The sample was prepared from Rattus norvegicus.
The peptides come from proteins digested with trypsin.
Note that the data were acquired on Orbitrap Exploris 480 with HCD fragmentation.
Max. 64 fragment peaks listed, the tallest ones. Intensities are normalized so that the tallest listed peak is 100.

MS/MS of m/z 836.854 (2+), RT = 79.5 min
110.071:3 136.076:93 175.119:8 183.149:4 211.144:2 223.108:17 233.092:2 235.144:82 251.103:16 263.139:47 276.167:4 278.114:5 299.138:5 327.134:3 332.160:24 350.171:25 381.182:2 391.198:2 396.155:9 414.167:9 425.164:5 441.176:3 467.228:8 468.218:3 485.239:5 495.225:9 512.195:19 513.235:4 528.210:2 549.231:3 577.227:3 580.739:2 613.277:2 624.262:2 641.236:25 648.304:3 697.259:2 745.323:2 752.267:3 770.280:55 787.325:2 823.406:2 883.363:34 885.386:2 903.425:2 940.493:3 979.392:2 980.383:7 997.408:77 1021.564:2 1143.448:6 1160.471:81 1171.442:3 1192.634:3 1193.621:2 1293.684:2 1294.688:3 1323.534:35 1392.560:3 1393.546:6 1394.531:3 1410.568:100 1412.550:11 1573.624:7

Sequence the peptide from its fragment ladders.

The precursor is at m/z 836.854, its charge is 2+, and its neutral mass is 1671.693 Da.

Reading from the C-terminal end, the y series starts at water plus a proton (19.018):
y1 175.119: +156.101 = R
y2 276.167: +101.048 = T
y3 425.164: +148.997 = C(+45.99)
y4 512.195: +87.031 = S
y5 641.236: +129.041 = E
y6 770.280: +129.044 = E
y7 883.363: +113.083 = L/I
y8 997.408: +114.045 = N
y9 1160.471: +163.063 = Y
y10 1323.534: +163.063 = Y
y11 1410.568: +87.034 = S
y12 1573.624: +163.056 = Y
Gap from the last y ion to MH+: 99.08 = V

b series, reading in from the N-terminus, initial value a proton (1.007):
b2 263.139: +262.132 = possibly V + Y (order not shown)
b3 350.171: +87.032 = S
b4 513.235: +163.064 = Y
b? 903.425: +390.190 = a gap (residues unknown)

The peptide that matches is VYSYYNLEESC[Methylthio]TR, with a calculated mass of 1671.691 Da. These steps cannot tell L from I.

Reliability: 0.99
Explained peaks: 136.08 = imm(Y); 175.12 = y1; 223.11 = int YS-CO; 233.09 = int YS-H2O; 235.14 = a2; 251.10 = int YS; 263.14 = b2; 276.17 = y2; 278.11 = int YN; 299.14 = int YY-CO; 327.13 = int YY; 332.16 = b3-H2O; 350.17 = b3; 391.20 = int YNL; 396.16 = int YSY-H2O; 414.17 = int YSY; 425.16 = y3; 441.18 = int YYN; 485.24 = a4; 495.23 = b4-H2O; 512.20 = y4; 513.24 = b4; 528.21 = int SYYN; 577.23 = int YSYY; 580.74 = y9++; 641.24 = y5; 752.27 = y6-H2O; 770.28 = y6; 787.33 = y12++; 883.36 = y7; 903.43 = b7; 979.39 = y8-H2O; 980.38 = y8-NH3; 997.41 = y8; 1143.45 = y9-NH3; 1160.47 = y9; 1323.53 = y10; 1392.56 = y11-H2O; 1393.55 = y11-NH3; 1410.57 = y11; 1573.62 = y12